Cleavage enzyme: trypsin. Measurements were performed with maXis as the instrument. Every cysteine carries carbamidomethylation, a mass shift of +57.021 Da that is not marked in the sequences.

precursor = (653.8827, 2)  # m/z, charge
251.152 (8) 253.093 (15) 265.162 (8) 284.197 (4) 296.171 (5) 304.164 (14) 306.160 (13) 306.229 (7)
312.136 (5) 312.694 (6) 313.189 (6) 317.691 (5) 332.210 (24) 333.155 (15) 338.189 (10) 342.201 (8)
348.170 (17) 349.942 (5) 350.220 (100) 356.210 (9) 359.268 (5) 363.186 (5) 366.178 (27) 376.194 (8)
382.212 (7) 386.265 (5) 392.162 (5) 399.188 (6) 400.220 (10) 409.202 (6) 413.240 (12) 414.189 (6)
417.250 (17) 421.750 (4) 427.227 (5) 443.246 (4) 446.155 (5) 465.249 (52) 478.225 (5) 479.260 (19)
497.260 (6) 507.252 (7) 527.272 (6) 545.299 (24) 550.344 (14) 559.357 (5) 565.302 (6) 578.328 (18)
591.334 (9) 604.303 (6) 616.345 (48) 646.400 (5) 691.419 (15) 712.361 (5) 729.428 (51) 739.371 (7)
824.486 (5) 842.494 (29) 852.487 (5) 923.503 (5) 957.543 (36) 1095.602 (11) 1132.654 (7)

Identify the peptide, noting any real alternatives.
VIHDLLAQLER
Chance of being right: 99%

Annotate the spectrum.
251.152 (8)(internal IH) 253.093 (15)(internal HD) 265.162 (8)(unassigned) 284.197 (4)(unassigned) 296.171 (5)(unassigned) 304.164 (14)(y2) 306.160 (13)(unassigned) 306.229 (7)(unassigned)
312.136 (5)(unassigned) 312.694 (6)(unassigned) 313.189 (6)(internal LAQ) 317.691 (5)(unassigned) 332.210 (24)(b3-H2O) 333.155 (15)(unassigned) 338.189 (10)(unassigned) 342.201 (8)(unassigned)
348.170 (17)(unassigned) 349.942 (5)(unassigned) 350.220 (100)(b3) 356.210 (9)(y6-H2O++) 359.268 (5)(unassigned) 363.186 (5)(unassigned) 366.178 (27)(internal IHD) 376.194 (8)(unassigned)
382.212 (7)(unassigned) 386.265 (5)(unassigned) 392.162 (5)(unassigned) 399.188 (6)(unassigned) 400.220 (10)(y3-NH3) 409.202 (6)(unassigned) 413.240 (12)(y7-NH3++) 414.189 (6)(unassigned)
417.250 (17)(y3) 421.750 (4)(y7++) 427.227 (5)(unassigned) 443.246 (4)(unassigned) 446.155 (5)(unassigned) 465.249 (52)(b4) 478.225 (5)(unassigned) 479.260 (19)(internal IHDL)
497.260 (6)(unassigned) 507.252 (7)(unassigned) 527.272 (6)(unassigned) 545.299 (24)(y4) 550.344 (14)(unassigned) 559.357 (5)(unassigned) 565.302 (6)(unassigned) 578.328 (18)(b5)
591.334 (9)(unassigned) 604.303 (6)(unassigned) 616.345 (48)(y5) 646.400 (5)(unassigned) 691.419 (15)(b6) 712.361 (5)(unassigned) 729.428 (51)(y6) 739.371 (7)(unassigned)
824.486 (5)(y7-H2O) 842.494 (29)(y7) 852.487 (5)(unassigned) 923.503 (5)(unassigned) 957.543 (36)(y8) 1095.602 (11)(unassigned) 1132.654 (7)(b10)